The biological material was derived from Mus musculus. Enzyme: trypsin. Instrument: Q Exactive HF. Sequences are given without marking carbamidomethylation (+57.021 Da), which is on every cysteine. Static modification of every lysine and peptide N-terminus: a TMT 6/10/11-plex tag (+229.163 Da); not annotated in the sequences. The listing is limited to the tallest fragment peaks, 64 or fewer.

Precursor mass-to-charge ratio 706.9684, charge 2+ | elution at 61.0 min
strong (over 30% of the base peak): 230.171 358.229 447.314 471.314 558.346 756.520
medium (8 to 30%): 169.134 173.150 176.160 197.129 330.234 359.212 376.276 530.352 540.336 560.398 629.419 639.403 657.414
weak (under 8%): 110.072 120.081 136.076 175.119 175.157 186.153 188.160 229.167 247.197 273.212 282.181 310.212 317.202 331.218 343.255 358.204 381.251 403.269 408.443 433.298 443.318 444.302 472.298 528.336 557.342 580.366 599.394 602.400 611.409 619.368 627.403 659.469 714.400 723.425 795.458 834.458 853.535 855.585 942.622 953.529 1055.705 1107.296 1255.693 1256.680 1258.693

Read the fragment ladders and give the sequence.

The neutral mass calculated from the precursor m/z 706.9684 and charge 2+ is 1411.922 Da.

Beginning at water plus a proton (19.018), read the y ions from the C-terminus:
y1 376.276: +357.258 = K(+229.16)
y2 447.314: +71.038 = A
y3 560.398: +113.084 = L/I
y4 659.469: +99.071 = V
y5 756.520: +97.051 = P
y6 855.585: +99.065 = V
y7 942.622: +87.037 = S
y8 1055.705: +113.083 = L/I
MH+ - last y ion: 357.22 = Q with the terminal +229.16

b ladder (N-terminus first), start = proton (1.007):
b1 358.229: +357.222 = Q with the terminal +229.16
b2 471.314: +113.085 = L/I
b3 558.346: +87.032 = S
b4 657.414: +99.068 = V
b6 853.535: +196.121 = a gap that could be P + V
(MH+ - H2O) less the final b ion: 541.38 = an unresolved gap

Peptide matched to the spectrum: QLSVPVIAK, computed mass 1411.917 Da. The ladders do not distinguish L from I.

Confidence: 99%
Peak identities: 376.276 (y1) | 447.314 (y2) | 560.398 (y3) | 659.469 (y4) | 330.234 (y4++) | 756.520 (y5) | 855.585 (y6) | 942.622 (y7) | 1055.705 (y8) | 358.229 (b1) | 471.314 (b2) | 558.346 (b3) | 657.414 (b4) | 853.535 (b6) | 540.336 (b3-H2O) | 639.403 (b4-H2O) | 443.318 (a2) | 530.352 (a3) | 629.419 (a4) | 169.134 (VP-CO internal) | 197.129 (VP internal) | 310.212 (PVI internal) | 381.251 (PVIA internal) | 230.171 (tag ion)